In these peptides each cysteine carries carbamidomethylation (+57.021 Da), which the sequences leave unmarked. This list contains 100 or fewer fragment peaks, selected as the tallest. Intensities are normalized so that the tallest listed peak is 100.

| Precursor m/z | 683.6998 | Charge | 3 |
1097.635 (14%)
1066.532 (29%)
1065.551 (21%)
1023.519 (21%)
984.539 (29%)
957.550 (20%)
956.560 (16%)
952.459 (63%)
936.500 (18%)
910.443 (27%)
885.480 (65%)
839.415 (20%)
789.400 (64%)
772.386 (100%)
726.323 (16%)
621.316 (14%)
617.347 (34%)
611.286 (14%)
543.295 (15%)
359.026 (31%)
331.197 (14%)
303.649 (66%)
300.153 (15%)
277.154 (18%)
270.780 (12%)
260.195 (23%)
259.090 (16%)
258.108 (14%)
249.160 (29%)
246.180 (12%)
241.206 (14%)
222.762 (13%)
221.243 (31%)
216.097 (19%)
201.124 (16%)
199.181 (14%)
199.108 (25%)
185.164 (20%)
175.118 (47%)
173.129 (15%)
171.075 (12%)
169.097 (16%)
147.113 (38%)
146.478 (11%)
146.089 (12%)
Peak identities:
- 147.113: y1
- 260.195: y2
- 617.347: y5
- 789.400: y7
- 952.459: y8
- 1065.551: y9
- 543.295: b5
- 772.386: b7
- 885.480: b8
- 984.539: b9
- 1097.635: b10
- 173.129: internal SL-CO
- 201.124: internal SL
- 249.160: internal LY-CO
- 259.090: internal EE
- 277.154: internal LY
- 300.153: internal LGE
Likeliest peptide: RSLGETQLVLYGDVEELK (prob. 99%)
Chemical formula: C90H149N23O31
Calculated monoisotopic mass: 2048.0790 Da
Backbone bonds with an ion: 9 of 17
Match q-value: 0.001
Observed mass: 2048.078 Da
Order not fixed by the main ion series: R1-E5, T6-Q7, G12-D13, V14-E16

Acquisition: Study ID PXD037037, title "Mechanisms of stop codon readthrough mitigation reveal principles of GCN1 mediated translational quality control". Species in the dataset: Caenorhabditis elegans and Homo sapiens. Proteins were digested with trypsin. Fragmentation was carried out by HCD, with Q Exactive HF as the instrument.